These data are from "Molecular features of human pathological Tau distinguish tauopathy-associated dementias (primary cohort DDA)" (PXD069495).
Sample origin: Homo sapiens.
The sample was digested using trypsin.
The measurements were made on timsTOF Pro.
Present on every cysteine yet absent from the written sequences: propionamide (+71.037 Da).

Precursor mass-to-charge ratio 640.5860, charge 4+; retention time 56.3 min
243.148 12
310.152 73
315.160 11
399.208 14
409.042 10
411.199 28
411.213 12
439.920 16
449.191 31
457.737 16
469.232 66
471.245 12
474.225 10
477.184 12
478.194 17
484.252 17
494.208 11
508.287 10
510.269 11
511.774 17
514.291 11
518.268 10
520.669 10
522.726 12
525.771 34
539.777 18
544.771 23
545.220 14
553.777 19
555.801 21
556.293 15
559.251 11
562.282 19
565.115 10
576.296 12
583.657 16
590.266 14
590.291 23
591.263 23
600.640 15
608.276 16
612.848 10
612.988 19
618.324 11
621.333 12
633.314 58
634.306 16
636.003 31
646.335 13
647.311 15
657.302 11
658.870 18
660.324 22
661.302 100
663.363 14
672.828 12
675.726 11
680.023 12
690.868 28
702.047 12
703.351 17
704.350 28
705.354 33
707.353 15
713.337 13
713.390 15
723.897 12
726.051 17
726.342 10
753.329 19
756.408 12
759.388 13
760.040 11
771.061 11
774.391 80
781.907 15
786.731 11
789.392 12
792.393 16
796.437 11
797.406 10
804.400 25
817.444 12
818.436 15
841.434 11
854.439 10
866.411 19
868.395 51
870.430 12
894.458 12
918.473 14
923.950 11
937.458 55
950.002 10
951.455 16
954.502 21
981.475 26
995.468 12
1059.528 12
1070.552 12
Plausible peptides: {"ALSDHHIYLEGTLLKPNM(ox)VTPGH": "very strong"}
Modifications: oxidation on M18
Intensity explained: 40%
Bond coverage: 12 of 22
Species: Homo sapiens
Observed mass: 2558.315 Da
Order not shown by the fragments: A1-L2, S3-H6, G11-L13, L14-K15, P16-N17, P21-H23
Fragment matches: y3+ at 310.152; y4+ at 411.199; b8++ at 469.232; internal SDHH at 477.184; b13+++ at 484.252; y5+ at 510.269; b9++ at 525.771; internal PNM(ox)VT at 559.251; b10++ at 590.291; a6+ at 633.314; y6+ at 657.302; y13-CH4SO++ at 658.870; b12-H2O++ at 660.324; b6+ at 661.302; y13++ at 690.868; y7-H2O+ at 753.329; b7+ at 774.391; y21+++ at 792.393; y8-CH4SO+ at 804.400; y8+ at 868.395; b8+ at 937.458; y17++ at 950.002